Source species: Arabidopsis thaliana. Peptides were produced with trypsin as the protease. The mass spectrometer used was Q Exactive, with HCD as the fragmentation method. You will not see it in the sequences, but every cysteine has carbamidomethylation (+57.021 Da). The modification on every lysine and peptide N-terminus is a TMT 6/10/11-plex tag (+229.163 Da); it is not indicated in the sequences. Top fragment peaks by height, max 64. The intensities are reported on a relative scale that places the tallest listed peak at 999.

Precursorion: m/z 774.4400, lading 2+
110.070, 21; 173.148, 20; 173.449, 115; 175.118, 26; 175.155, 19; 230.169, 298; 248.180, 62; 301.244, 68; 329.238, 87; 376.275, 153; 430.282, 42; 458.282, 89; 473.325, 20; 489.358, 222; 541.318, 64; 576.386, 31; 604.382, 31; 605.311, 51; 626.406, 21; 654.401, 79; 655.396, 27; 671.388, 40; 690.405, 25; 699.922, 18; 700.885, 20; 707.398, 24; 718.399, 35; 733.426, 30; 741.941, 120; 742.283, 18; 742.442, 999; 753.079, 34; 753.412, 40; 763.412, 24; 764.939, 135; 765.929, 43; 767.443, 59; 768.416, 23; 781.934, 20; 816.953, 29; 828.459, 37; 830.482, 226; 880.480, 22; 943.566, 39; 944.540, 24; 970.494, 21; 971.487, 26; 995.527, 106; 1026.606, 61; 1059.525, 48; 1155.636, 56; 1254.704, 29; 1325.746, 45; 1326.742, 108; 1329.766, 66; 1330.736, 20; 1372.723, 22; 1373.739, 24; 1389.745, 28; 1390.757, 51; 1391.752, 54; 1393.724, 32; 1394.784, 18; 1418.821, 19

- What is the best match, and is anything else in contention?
  VEM(ox)LPEDLK
Certainty: very high, 99%

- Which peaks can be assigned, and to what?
  cleaved tag 230.169
a(1) 301.244
b(1) 329.238
y(1) 376.275
a(2) 430.282
b(2) 458.282
y(2) 489.358
b(3)-64 541.318
y(3) 604.382
b(3) 605.311
b(4)-64 654.401
a(4) 690.405
b(4) 718.399
y(4) 733.426
p-64^2 742.442
p-17^2 765.929
y(5) 830.482
y(6) 943.566
b(7)-64 995.527
y(7)-64 1026.606
b(7) 1059.525
y(8)-64 1155.636

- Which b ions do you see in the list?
  b1, b2, b3, b4 and b7.

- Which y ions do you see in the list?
  y1, y2, y3, y4, y5 and y6.

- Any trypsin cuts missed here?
  No missed sites.